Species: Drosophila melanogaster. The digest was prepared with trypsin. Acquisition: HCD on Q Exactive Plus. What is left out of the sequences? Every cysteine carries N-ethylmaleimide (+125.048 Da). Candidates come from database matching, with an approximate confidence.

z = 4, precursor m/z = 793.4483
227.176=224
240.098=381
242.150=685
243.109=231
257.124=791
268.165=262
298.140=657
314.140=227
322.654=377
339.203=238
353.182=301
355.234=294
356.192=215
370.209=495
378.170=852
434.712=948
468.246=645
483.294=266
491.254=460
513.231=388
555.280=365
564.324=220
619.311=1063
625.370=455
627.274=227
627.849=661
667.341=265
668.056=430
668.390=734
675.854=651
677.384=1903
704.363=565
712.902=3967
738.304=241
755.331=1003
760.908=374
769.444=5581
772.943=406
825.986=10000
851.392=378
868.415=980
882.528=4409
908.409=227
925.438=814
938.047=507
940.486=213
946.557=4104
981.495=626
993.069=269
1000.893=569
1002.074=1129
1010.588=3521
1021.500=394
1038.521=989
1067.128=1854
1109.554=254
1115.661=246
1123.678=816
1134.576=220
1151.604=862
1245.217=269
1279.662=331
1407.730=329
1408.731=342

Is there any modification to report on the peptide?
Modifications to report: none.

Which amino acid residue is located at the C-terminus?
R (arginine).

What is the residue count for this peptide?
It contains 28 residues.

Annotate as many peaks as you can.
{"627.849": "y(10)^2", "677.384": "y(11)^2 +V", "712.902": "y(12)^2 +A", "769.444": "y(13)^2 +L", "825.986": "y(14)^2 +L", "882.528": "y(15)^2 +I", "946.557": "y(16)^2 +Q", "1010.588": "y(17)^2 +Q", "1067.128": "y(18)^2 +L", "1123.678": "y(19)^2 +L", "1000.893": "y(26)^3", "268.165": "b(3) +GLP", "339.203": "b(4) +A", "468.246": "b(5) +E", "555.280": "b(6) +S", "925.438": "b(9) +QNQ", "1038.521": "b(10) +L", "1151.604": "b(11) +L", "1279.662": "b(12) +Q", "1407.730": "b(13) +Q", "938.047": "y(16)-NH3^2", "1002.074": "y(17)-NH3^2", "908.409": "b(9)-NH3", "1021.500": "b(10)-NH3", "1134.576": "b(11)-NH3", "227.176": "internal LL", "242.150": "internal QL", "243.109": "internal QN", "257.124": "internal QQ", "298.140": "internal PAE", "355.234": "internal QLL", "356.192": "internal NQL", "370.209": "internal LQQ", "483.294": "internal QLLQ", "513.231": "internal PAESQ", "627.274": "internal PAESQN", "1408.731": "b(13) M+1"}

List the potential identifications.
GLPAESQNQLLQQILLAVQQEVTPQLRR (near certain, 99%)

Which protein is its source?
FI07923p (Karybeta3, Q9VN44), residues 77 to 104.